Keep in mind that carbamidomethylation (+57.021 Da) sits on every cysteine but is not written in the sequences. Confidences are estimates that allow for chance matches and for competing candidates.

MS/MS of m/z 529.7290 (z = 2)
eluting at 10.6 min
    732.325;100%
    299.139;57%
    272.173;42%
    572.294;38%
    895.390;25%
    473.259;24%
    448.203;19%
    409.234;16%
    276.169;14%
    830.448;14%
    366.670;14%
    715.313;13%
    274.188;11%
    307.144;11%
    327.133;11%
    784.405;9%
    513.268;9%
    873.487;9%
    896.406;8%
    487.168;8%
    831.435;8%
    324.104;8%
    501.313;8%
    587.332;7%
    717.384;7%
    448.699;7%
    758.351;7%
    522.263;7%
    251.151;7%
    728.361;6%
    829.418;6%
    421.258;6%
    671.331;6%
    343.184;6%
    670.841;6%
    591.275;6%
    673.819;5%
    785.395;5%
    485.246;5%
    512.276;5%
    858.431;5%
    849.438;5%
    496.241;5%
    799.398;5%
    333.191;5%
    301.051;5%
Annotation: 272.173 (y2), 299.139 (a2), 324.104 (int YC), 327.133 (b2), 366.670 (y5++), 409.234 (y3), 448.203 (y6++), 487.168 (b3), 572.294 (y4), 732.325 (y5), 895.390 (y6)
Assignment: YYCYHPR (prob. 98%)
Mods: only the fixed ones; Formula: C49H63N13O12S; Calculated mass: 1057.4440 Da; Error: -0.5 ppm; Matched intensity: 55%; Backbone bonds with an ion: 5 of 6; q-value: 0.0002; Species: Myxococcus xanthus; Measured neutral mass: 1057.443 Da; Order taken from the database: P6-R7

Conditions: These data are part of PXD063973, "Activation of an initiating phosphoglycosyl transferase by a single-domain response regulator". The sample comes from Myxococcus xanthus DK 1622. Recorded for this sample: strain: DK1622 background; material: cells. Proteolysis: trypsin. Which instrument and fragmentation? Orbitrap Exploris 480 and HCD.